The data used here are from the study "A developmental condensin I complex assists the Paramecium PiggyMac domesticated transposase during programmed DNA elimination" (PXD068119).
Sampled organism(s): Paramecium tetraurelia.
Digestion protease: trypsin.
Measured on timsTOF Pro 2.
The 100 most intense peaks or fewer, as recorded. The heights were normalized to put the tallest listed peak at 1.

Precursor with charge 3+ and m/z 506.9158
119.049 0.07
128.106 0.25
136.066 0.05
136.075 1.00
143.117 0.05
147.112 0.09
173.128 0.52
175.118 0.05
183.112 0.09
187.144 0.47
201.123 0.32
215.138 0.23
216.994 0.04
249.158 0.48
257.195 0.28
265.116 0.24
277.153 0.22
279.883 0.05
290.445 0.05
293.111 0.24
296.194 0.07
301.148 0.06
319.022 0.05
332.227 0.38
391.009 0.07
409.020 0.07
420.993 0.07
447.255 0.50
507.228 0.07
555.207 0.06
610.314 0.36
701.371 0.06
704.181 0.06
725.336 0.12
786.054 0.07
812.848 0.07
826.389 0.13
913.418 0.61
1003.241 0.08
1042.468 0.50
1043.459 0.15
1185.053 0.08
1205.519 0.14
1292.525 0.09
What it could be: {"VTLYESTDYN[Deamidated]GKK": "almost certain, 99%"}
Mods: deamidation on N10 | Cleavages seen: 10 of 12 | Measured neutral mass: 1517.726 Da | Order taken from the database: V1-T2, G11-K12
Marked peaks: 136.075 immonium Y, 913.418 y8, 173.128 a2, 1042.468 y9, 447.255 y4, 249.158 LY-CO internal, 187.144 TL-CO internal, 332.227 y3, 610.314 y5, 201.123 b2, 257.195 y2-H2O, 293.111 YE internal, 265.116 YE-CO internal, 215.138 TL internal, 277.153 LY internal, 1205.519 y10, 826.389 y7, 725.336 y6, 147.112 y1, 183.112 b2-H2O, 296.194 b3-H2O, 301.148 N[Deamidated]GK internal